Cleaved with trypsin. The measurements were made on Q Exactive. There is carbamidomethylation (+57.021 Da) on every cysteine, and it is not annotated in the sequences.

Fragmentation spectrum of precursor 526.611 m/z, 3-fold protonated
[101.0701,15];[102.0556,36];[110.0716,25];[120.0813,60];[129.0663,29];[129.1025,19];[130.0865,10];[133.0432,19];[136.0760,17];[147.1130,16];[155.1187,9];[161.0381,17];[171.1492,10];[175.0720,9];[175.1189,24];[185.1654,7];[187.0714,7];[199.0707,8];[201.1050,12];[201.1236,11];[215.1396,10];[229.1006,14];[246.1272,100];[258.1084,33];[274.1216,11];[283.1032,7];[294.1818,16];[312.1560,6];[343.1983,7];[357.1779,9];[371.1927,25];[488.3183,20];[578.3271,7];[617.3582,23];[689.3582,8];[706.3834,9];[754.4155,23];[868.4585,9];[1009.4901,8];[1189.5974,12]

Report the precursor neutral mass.
It comes to 1576.811 Da, via (m/z − 1.00728) × 3.

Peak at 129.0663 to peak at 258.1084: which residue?
The spacing of 129.0421 matches glutamate (E), whose residue mass is 129.0426.

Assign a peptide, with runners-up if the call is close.
AGEIVVSSEQGNLFK (0.99)

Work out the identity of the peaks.
imm F at 120.0813, imm E at 102.0556, b3+ at 258.1084, b2+ at 129.0663, b4+ at 371.1927, y1-H2O+ at 129.1025, y2+ at 294.1818, y1+ at 147.1130, a2+ at 101.0701, y1-NH3+ at 130.0865, y6+ at 706.3834, y6-NH3+ at 689.3582, y9+ at 1009.4901, a4+ at 343.1983, y5+ at 578.3271
Apparently also in the isolation window: CIISSFNHESILR/3 at m/z 525.94, with y1+ at 175.1189, b2+ at 274.1216, y4+ at 488.3183, y5+ at 617.3582, y6+ at 754.4155, y7+ at 868.4585, y10+ at 1189.5974